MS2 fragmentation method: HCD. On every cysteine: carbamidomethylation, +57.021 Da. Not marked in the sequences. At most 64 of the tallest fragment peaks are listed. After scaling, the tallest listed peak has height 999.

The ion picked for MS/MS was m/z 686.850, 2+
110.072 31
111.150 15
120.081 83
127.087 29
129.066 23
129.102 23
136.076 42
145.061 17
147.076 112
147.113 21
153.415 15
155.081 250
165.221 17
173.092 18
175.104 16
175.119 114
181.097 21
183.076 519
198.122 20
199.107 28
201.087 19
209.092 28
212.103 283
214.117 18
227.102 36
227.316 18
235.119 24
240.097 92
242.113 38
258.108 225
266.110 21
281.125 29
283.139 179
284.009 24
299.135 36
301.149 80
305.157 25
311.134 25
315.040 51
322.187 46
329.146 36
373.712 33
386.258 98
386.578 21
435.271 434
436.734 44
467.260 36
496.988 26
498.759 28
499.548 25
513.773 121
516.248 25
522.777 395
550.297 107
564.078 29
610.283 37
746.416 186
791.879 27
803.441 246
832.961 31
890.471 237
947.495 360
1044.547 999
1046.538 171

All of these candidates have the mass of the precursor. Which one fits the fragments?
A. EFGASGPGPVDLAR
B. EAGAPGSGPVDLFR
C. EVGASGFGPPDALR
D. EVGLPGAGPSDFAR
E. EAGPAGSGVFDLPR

EAGAPGSGPVDLFR, choice B.

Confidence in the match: 0.90
Ions assigned:
175.119 y1
322.187 y2
435.271 y3
550.297 y4
746.416 y6
803.441 y7
890.471 y8
947.495 y9
1044.547 y10
522.777 y10^2
201.087 b2
258.108 b3
329.146 b4
305.157 y2-17
436.734 y8-18^2
513.773 y10-18^2
183.076 b2-18
240.097 b3-18
311.134 b4-18
173.092 a2
301.149 a4
127.087 internal-PG-28
129.066 internal-AG
145.061 internal-GS
155.081 internal-PG
242.113 internal-PGS
283.139 internal-GAPG
299.135 internal-PGSG
120.081 immonium F